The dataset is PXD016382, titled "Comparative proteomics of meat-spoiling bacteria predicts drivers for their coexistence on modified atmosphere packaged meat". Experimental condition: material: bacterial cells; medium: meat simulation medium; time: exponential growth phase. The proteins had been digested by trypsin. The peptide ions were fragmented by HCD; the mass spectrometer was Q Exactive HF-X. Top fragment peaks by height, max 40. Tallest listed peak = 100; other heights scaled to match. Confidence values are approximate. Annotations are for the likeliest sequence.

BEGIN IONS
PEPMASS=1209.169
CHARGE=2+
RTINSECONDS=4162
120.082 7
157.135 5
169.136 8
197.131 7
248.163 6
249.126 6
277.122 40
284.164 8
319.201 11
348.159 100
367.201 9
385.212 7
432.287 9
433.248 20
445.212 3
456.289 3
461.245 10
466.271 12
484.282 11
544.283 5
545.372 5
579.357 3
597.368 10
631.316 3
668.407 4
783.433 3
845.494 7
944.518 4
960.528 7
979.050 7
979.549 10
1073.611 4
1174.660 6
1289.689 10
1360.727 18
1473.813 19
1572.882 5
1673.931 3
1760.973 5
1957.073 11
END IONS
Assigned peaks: immonium F (120.082) | internal PV-CO (169.136) | internal PV (197.131) | y2 (248.163) | a2 (249.126) | b2 (277.122) | internal PVS (284.164) | y3 (319.201) | b3 (348.159) | internal PVST (385.212) | y4 (432.287) | a4 (433.248) | b4 (461.245) | internal PVSTV (484.282) | y5 (545.372) | internal PVSTVI (597.368) | y7 (845.494) | b9 (944.518) | y8 (960.528) | y18^2+ (979.050) | y18^2+ isotope (979.549) | y9 (1073.611) | y10 (1174.660) | y11 (1289.689) | y12 (1360.727) | y13 (1473.813) | y14 (1572.882) | y15 (1673.931) | y16 (1760.973) | y18 (1957.073)
Top candidate: FEAIPVSTVIADTIDNWLLATK (very high, 99%)
Mods: none; Monoisotopic mass: 2416.2890 Da; Share of listed intensity explained: 89%; Cleavages seen: 17 of 21; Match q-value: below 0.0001; From protein: DEAD-box ATP-dependent RNA helicase CshB (cshB, A0AB35FYJ9); Residues: 209-230; Measured neutral mass: 2416.323 Da; Residues whose order the peaks leave open: F1-E2, P5-V6, N16-W17, T21-K22